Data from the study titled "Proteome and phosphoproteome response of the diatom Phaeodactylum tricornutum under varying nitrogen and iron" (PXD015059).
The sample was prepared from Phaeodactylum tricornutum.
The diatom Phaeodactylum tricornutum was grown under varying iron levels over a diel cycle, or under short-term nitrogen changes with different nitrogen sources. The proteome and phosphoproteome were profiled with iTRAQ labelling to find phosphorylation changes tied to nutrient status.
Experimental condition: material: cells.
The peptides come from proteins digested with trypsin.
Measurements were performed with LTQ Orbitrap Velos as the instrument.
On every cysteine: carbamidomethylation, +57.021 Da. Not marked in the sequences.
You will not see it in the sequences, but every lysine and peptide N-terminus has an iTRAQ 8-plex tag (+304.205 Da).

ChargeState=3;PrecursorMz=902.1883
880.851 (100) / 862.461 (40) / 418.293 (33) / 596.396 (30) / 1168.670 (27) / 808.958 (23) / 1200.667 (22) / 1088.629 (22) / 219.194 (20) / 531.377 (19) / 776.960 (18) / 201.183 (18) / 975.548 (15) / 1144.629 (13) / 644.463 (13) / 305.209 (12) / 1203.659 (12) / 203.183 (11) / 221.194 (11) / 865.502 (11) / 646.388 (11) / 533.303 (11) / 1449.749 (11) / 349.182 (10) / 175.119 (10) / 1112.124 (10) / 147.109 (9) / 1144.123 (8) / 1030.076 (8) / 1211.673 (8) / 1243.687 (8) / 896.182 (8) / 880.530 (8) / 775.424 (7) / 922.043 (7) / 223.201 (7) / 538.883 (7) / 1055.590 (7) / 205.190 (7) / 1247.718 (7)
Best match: LLLKDM(+15.99)YDLISELAISSR (99%)
Molecular formula: C107[13C]14H206N28[15N]2O36S
Theoretical neutral mass: 2703.5342 Da
Precursor error: +3.3 ppm
Bonds covered: 14 of 17
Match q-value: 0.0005
Protein match: phosphoenolpyruvate carboxylase (ptpepc1, F1SXA1)
Taxon: Phaeodactylum tricornutum
Order not shown by the fragments: M6-Y7, A14-I15
Explained peaks: 880.851 [precursor-CH4SO^3+], 862.461 [y8], 418.293 [b1], 596.396 [b5^2+], 808.958 [b8^2+], 1088.629 [y10], 531.377 [b2], 975.548 [y9], 1144.629 [y17^2+ isotope], 644.463 [b3], 305.209 [whole tag], 1203.659 [y11], 865.502 [b9^2+], 646.388 [y6], 533.303 [y5], 1449.749 [y13-CH4SO], 349.182 [y3], 175.119 [y1], 1112.124 [y17-CH4SO^2+], 1144.123 [y17^2+], 1030.076 [b12^2+], 896.182 [precursor-H2O^3+], 775.424 [y7], 922.043 [b10^2+], 538.883 [b4^2+]